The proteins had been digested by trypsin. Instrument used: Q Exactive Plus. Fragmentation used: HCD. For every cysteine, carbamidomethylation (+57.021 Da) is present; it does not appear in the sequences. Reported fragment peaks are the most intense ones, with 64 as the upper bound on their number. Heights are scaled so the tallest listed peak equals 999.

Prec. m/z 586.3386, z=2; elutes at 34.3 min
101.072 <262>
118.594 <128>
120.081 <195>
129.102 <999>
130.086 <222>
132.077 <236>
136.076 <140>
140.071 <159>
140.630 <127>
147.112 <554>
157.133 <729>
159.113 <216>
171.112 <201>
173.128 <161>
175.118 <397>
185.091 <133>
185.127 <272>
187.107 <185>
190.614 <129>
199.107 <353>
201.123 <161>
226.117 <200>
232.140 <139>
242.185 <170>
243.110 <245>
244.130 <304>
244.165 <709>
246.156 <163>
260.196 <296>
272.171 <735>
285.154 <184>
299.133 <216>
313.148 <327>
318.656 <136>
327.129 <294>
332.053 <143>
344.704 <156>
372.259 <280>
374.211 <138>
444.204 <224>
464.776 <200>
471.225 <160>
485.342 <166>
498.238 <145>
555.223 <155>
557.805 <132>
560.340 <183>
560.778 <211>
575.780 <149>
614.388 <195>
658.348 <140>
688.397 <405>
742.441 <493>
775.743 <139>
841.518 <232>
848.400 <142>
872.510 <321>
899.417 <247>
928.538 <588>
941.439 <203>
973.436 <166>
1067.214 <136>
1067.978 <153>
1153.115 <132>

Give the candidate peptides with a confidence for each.
SGVSVQEIKPK
Confidence in the match: very strong, 99%

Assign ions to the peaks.
147.112 -> y1, 244.165 -> y2, 372.259 -> y3, 485.342 -> y4, 614.388 -> y5, 742.441 -> y6, 841.518 -> y7, 928.538 -> y8, 464.776 -> y8²⁺, 244.130 -> b3, 129.102 -> y1-H2O, 130.086 -> y1-NH3, 226.117 -> b3-H2O, 313.148 -> b4-H2O, 101.072 -> immonium Q

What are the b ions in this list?
b3.

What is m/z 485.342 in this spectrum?
At m/z 485.342 the ion is y4, which denotes the last 4 residues (IKPK), charge 1+.

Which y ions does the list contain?
y1, y2, y3, y4, y5, y6, y7 and y8.